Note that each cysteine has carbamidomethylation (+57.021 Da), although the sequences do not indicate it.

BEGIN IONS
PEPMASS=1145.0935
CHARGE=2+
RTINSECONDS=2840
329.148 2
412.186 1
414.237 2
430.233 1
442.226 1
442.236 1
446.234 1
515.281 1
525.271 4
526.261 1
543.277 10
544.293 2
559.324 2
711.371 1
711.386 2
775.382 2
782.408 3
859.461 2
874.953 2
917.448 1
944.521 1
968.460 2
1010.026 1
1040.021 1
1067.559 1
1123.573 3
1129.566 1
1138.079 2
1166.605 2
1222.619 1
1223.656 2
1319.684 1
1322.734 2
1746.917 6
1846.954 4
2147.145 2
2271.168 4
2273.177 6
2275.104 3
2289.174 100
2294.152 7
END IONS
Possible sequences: {"AAEGITPAAGEVVTYNSVLAQ(deam)AR": "fairly high, 95%"}
Modified residues: deamidation on Q21; Share of listed intensity explained: 73%; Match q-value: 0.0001; Measured neutral mass: 2288.172 Da; Residues the ladder does not order: A1-G4, P7-A8, G10-E11, T14-Y15, N16-V18, A20-R23
Peaks accounted for:
329.15  b(4)
414.24  a(5)
442.23  b(5)
446.23  y(4)
515.28  a(6)
525.27  b(6)-H2O
543.28  b(6)
559.32  y(5)
711.37  b(8)
782.41  b(9)
859.46  y(8)
968.46  b(11)
1123.57  y(10)
1166.61  b(13)
1222.62  y(11)
1746.92  y(17)
2289.17  parent

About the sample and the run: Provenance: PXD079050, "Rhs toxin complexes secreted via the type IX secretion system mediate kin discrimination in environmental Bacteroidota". Species sampled: Chryseobacterium nematophagum. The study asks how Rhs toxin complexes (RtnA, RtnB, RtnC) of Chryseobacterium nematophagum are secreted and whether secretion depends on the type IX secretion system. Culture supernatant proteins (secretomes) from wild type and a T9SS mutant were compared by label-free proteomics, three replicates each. Conditions of this sample: material: culture supernatant (secreted proteins); genotype: wild type; time: overnight culture; extract: TCA precipitation. The proteins were cleaved with trypsin. Data acquired on timsTOF HT.